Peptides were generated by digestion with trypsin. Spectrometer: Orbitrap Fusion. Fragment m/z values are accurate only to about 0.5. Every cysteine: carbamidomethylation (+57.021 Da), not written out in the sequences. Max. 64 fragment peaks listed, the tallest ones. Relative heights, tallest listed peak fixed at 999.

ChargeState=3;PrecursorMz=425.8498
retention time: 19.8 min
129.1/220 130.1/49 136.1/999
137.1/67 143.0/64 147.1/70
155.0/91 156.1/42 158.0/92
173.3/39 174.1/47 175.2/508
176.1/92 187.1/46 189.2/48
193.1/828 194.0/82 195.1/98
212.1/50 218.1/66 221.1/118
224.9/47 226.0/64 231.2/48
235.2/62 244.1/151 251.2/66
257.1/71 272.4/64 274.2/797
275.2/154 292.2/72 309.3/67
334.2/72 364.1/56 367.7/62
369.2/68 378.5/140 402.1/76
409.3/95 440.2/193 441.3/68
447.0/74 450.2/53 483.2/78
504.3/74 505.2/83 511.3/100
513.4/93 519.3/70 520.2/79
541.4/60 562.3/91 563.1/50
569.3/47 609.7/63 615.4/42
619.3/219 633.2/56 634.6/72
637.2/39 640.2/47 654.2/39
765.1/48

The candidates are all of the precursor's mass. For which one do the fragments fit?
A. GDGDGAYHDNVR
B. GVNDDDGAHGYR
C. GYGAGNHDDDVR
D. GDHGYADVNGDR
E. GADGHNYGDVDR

Answer: C (GYGAGNHDDDVR). Series b and y, matched ions: 8 for A, 3 for B, 10 for C, 5 for D and 6 for E.

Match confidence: almost certain
Peak labels: y1 175.2, y2 274.2, y3 2+ 195.1, y4 504.3, y5 619.3, b2 221.1, b6 520.2, a2 193.1, y6 2+ or b8-NH3 2+ 378.5, Y immonium 136.1